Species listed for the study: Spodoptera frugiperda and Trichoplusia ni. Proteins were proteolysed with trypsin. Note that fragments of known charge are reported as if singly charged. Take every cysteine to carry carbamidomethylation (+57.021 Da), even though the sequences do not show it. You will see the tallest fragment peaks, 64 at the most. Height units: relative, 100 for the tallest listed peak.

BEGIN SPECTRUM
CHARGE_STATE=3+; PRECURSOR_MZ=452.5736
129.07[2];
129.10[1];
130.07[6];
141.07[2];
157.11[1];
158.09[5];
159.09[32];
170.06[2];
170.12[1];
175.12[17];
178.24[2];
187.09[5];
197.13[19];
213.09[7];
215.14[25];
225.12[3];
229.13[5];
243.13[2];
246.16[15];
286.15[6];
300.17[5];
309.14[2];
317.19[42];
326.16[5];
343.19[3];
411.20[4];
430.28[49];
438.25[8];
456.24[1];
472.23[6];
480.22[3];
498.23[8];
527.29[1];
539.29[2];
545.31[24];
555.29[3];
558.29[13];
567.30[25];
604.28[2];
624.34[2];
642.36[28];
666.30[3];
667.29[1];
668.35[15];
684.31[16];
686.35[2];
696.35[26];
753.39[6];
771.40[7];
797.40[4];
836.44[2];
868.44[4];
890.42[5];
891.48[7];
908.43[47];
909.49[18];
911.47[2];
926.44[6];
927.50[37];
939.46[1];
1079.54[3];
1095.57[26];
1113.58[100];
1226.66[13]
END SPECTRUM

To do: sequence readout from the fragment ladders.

Given a precursor m/z of 452.5736 and a charge of 3+, the neutral mass equals 1354.699 Da.

y series read C-terminus first; origin at water plus a proton (19.018):
y1 175.12: +156.10 = R
y2 246.16: +71.04 = A
y3 317.19: +71.03 = A
y4 430.28: +113.09 = L/I
y5 545.31: +115.03 = D
y6 642.36: +97.05 = P
y7 771.40: +129.04 = E
y8 927.50: +156.10 = R
y9 1113.58: +186.08 = W
y10 1226.66: +113.08 = L/I
From the end of the y ladder to the whole peptide (MH+): 129.05 = E

We read the b series from the N-terminus, starting from a proton (1.007):
b2 243.13: +242.12 = a gap that may be E + L/I, or K + N (this step gives no order)
b? 926.44: +683.31 = a gap that this step does not resolve

For the matched peptide, ELWREPDLAAR, the calculated mass is 1354.699 Da. The mass differences alone cannot distinguish L from I.

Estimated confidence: 99%
Ion assignments: 1113.58 y9; 430.28 y4; 908.43 b7-H2O; 317.19 y3; 927.50 y8; 159.09 imm. W; 642.36 y6; 696.35 b5-H2O; 1095.57 y9-H2O; 567.30 b4-H2O; 215.14 a2; 545.31 y5; 909.49 y8-H2O; 175.12 y1; 246.16 y2; 1226.66 y10; 498.23 internal REPD; 771.40 y7; 213.09 internal PD; 926.44 b7; 753.39 y7-H2O; 472.23 internal WRE; 286.15 internal RE; 158.09 y1-NH3; 229.13 y2-NH3; 300.17 y3-NH3; 411.20 b3-H2O; 343.19 internal WR; 225.12 b2-H2O; 624.34 y6-H2O; 243.13 b2; 527.29 y5-H2O; 157.11 y1-H2O